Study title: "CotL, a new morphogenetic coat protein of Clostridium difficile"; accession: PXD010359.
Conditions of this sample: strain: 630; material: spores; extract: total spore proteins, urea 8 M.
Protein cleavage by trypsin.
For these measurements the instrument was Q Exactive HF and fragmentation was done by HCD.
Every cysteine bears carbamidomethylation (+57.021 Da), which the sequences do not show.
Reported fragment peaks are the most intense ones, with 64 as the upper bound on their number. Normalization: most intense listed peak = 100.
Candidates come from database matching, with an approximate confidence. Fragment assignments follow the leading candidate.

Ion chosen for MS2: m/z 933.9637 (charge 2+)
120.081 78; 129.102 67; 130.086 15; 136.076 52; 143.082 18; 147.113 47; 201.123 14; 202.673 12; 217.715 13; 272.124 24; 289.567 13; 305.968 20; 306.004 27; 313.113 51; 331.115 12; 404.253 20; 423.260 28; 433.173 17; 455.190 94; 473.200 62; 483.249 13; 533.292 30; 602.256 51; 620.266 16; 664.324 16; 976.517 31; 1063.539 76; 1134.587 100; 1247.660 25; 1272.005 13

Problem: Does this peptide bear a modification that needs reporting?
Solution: Yes, modified as follows: carbamylation on the N-terminus.

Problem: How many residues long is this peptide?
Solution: Residue count: 17.

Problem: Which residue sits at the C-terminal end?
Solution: The residue is lysine (K).

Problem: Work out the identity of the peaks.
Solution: 120.081 [F immonium] | 129.102 [y1-H2O] | 130.086 [y1-NH3] | 143.082 [b1] | 147.113 [y1] | 201.123 [internal TV] | 272.124 [b2] | 404.253 [y4] | 455.190 [b4-H2O] | 473.200 [b4] | 533.292 [y5] | 602.256 [b5-H2O] | 620.266 [b5] | 976.517 [y9] | 1063.539 [y10] | 1134.587 [y11] | 1247.660 [y12]

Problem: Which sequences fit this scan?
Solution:
* (+43.01)-VENSFIASGCLIEGTVK: 90%

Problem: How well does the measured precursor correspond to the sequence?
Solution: By calculation the m/z is 933.9669, which means an error of -3.5 ppm.